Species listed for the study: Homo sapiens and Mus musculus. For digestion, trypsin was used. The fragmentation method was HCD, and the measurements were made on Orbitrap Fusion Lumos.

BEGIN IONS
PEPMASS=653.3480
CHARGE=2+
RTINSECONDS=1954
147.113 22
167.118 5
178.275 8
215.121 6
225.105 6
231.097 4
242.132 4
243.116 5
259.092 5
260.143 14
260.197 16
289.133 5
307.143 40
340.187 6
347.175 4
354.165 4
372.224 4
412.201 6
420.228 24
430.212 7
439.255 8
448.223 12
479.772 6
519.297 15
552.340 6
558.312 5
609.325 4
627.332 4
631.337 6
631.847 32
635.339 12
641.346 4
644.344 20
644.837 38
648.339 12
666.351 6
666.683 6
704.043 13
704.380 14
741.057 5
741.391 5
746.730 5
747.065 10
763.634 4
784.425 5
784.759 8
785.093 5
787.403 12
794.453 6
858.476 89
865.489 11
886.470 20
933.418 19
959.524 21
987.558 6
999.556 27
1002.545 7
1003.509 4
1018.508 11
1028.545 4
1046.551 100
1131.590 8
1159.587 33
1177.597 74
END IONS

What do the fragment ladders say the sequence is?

The precursor ion at m/z 653.3480 carries charge 2+, so its neutral mass is 1304.681 Da.

y series read C-terminus first; origin at water plus a proton (19.018):
y1 147.113: +128.095 = K
y2 307.143: +160.030 = C(+57.02)
y3 420.228: +113.085 = L/I
y4 519.297: +99.069 = V
y5 648.339: +129.042 = E
y7 858.476: +210.137 = possibly L/I + P (order not shown)
y8 959.524: +101.048 = T
y9 1046.551: +87.027 = S
y10 1177.597: +131.046 = M
Step from the last y ion to MH+: 128.09 = K

From a start of one proton (1.007), the b ions read from the N-terminal end:
b2 260.143: +259.136 = possibly K + M (order not shown)
b3 347.175: +87.032 = S
b4 448.223: +101.048 = T
b? 787.403: +339.180 = residues not identified by this step
b? 886.470: +99.067 = V
b? 999.556: +113.086 = L/I
b? 1159.587: +160.031 = C(+57.02)
The whole peptide (MH+ - H2O) lies 128.09 above the last b ion, matching K

So far the sequence reads KMST{210.137}EVLC(+57.02)K, with masses in place of the unread parts. Each L may be isoleucine.

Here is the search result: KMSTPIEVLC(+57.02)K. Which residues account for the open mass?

The gap of 210.137 is PI, calculated 210.137.
Total: 1304.683 Da calculated, 1304.681 Da from the precursor.

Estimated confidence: 99%
Assignments: 1046.551 y9, 858.476 y7, 1177.597 y10, 307.143 y2, 644.837 precursor-17^2+, 1159.587 b10, 999.556 b9, 420.228 y3, 147.113 y1, 959.524 y8, 886.470 b8, 644.344 precursor-18^2+, 519.297 y4, 260.143 b2, 648.339 y5, 787.403 b7, 448.223 b4, 1131.590 a10, 439.255 int. PIEV, 430.212 b4-18, 340.187 int. PIE, 552.340 int. PIEVL, 243.116 b2-17, 289.133 y2-18, 347.175 b3, 242.132 b2-18, 1028.545 y9-18